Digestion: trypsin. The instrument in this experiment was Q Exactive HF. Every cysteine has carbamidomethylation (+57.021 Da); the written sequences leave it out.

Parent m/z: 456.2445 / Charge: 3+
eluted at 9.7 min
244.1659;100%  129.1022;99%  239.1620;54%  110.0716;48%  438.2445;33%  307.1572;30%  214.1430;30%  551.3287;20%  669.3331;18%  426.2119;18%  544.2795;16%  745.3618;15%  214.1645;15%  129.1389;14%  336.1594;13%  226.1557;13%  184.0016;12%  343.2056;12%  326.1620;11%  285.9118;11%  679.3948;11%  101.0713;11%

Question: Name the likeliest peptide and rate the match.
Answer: RVSSNSGGALGHPK
Confidence in the match: very strong

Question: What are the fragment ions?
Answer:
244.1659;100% [y2]  129.1022;99% [y1-H2O]  239.1620;54% [none]  110.0716;48% [immonium H]  438.2445;33% [y4]  307.1572;30% [b6-H2O^2]  214.1430;30% [none]  551.3287;20% [y5]  669.3331;18% [none]  426.2119;18% [none]  544.2795;16% [b5]  745.3618;15% [b8]  214.1645;15% [none]  129.1389;14% [none]  336.1594;13% [b7-NH3^2]  226.1557;13% [y2-H2O]  184.0016;12% [none]  343.2056;12% [b3]  326.1620;11% [none]  285.9118;11% [none]  679.3948;11% [y7]  101.0713;11% [none]